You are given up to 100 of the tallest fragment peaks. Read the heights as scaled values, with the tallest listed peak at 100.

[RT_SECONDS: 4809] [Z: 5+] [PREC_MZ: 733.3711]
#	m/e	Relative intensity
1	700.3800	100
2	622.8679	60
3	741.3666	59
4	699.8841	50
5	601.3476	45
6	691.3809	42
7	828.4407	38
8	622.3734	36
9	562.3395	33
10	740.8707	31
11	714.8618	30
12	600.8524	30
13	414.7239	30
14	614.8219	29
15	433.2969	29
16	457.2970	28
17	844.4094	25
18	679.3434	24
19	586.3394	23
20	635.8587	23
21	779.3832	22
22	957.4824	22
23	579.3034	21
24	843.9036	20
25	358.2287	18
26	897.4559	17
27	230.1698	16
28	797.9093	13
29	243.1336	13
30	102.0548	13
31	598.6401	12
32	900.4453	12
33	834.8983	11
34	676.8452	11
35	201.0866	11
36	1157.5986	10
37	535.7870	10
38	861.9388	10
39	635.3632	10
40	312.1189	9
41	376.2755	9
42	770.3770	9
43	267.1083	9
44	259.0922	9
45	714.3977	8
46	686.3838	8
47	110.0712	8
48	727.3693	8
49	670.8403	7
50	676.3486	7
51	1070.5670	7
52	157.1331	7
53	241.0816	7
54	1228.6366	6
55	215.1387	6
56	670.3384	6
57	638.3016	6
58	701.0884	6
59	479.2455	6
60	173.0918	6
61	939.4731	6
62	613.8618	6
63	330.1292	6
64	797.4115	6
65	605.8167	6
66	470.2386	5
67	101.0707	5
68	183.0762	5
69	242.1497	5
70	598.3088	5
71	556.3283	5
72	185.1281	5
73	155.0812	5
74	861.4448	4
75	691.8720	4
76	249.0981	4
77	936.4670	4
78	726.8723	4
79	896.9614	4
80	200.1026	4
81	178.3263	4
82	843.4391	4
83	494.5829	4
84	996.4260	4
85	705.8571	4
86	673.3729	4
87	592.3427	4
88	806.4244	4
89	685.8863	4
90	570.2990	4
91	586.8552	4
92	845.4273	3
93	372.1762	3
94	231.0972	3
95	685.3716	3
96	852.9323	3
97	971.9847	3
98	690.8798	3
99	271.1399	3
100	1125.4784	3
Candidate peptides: {"[+229.1629]-QVEQEK[+229.1629]C[+47.9847]ELQAALEEAEASLEHEEGK[+229.1629]": "toss-up", "[+229.1629]-QVEQEK[+229.1629]C[+47.9847]EIQAALEEAEASLEHEEGK[+229.1629]": "toss-up"}
The I/L forms fit the peaks equally well.
Precursor neutral mass: 3661.819 Da
Explained peaks, taking the likeliest candidate:
| m/z | ion |
|---|---|
| 691.3809 | y4 |
| 828.4407 | y5 |
| 562.3395 | y3 |
| 740.8707 | b8 2+ |
| 714.8618 | y11 2+ |
| 600.8524 | b6 2+ |
| 414.7239 | y5 2+ |
| 614.8219 | y9 2+ |
| 433.2969 | y2 |
| 457.2970 | b2 |
| 844.4094 | y13 2+ 13C |
| 679.3434 | y10 2+ |
| 586.3394 | b3 |
| 779.3832 | y12 2+ |
| 957.4824 | y6 |
| 579.3034 | y8 2+ |
| 843.9036 | y13 2+ |
| 358.2287 | b1 |
| 230.1698 | intact tag |
| 243.1336 | internal EL |
| 102.0548 | E immonium |
| 900.4453 | y14 2+ |
| 834.8983 | y13-H2O 2+ |
| 676.8452 | b7 2+ 13C |
| 201.0866 | internal EA |
| 1157.5986 | y8 |
| 535.7870 | y7 2+ |
| 312.1189 | internal EEA-H2O |
| 376.2755 | y1 |
| 770.3770 | y12-H2O 2+ |
| 267.1083 | internal EH |
| 259.0922 | internal EE |
| 714.3977 | b4 |
| 110.0712 | H immonium |
| 670.8403 | y10-H2O 2+ 13C |
| 676.3486 | b7 2+ |
| 1070.5670 | y7 |
| 157.1331 | internal AL-CO |
| 241.0816 | internal EE-H2O |
| 1228.6366 | y9 |
| 215.1387 | internal EL-CO |
| 670.3384 | y10-H2O 2+ |
| 638.3016 | internal EK[+229.1629]C[+47.9847] |
| 479.2455 | y6 2+ |
| 173.0918 | internal EA-CO |
| 939.4731 | y6-H2O |
| 330.1292 | internal EEA |
| 797.4115 | b9 2+ |
| 605.8167 | y9-H2O 2+ |
| 470.2386 | y6-H2O 2+ |
| 101.0707 | Q immonium |
| 183.0762 | internal EA-H2O |
| 242.1497 | internal LQ |
| 185.1281 | internal AL |
| 861.4448 | b10 2+ |
| 249.0981 | internal EH-H2O |
| 896.9614 | b11 2+ |
| 200.1026 | internal QA |
| 843.4391 | b5 |
| 705.8571 | y11-H2O 2+ |
| 673.3729 | y4-H2O |
| 592.3427 | b6-NH3 2+ |
| 570.2990 | y8-H2O 2+ |
| 372.1762 | internal LEE |
| 231.0972 | internal EE-CO |
| 852.9323 | b10-NH3 2+ |
| 271.1399 | internal QAA |

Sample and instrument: The sample was obtained from Mus musculus. Proteolysis was carried out with trypsin. Note that the instrument was Orbitrap Fusion Lumos.